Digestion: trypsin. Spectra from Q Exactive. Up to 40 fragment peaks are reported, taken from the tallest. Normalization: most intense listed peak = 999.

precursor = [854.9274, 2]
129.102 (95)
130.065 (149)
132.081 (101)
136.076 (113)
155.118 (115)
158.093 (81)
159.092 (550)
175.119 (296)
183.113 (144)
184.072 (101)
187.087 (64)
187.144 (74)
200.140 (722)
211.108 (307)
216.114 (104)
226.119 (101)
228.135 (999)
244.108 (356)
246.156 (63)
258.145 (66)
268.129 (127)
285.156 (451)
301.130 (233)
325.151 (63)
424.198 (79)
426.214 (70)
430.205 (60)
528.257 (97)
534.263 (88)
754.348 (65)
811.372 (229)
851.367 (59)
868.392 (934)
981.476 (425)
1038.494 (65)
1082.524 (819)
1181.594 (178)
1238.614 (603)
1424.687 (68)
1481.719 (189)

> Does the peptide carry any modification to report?
Modifications to report: none.

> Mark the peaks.
y1 +R 175.119, y2 +A 246.156, y5 +SNS 534.263, y7 +GY 754.348, y8 +G 811.372, y9 +G 868.392, y10 +L 981.476, y11 +T 1082.524, y12 +V 1181.594, y13 +G 1238.614, y14 +W 1424.687, y15 +G 1481.719, b2 +NL 228.135, b3 +G 285.156, b5 +WG 528.257, y1-NH3 158.093, y4-NH3 430.205, y9-NH3 851.367, b2-NH3 211.108, b3-NH3 268.129, a2 200.140, int GW-CO 216.114, int GW 244.108, int GVT 258.145, int GWG 301.130, immonium Y 136.076, immonium W 159.092

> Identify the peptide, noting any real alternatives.
NLGWGVTLGGGYSNSAR (almost certain)

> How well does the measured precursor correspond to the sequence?
The deviation from the calculated m/z of 854.9237 is +4.3 ppm.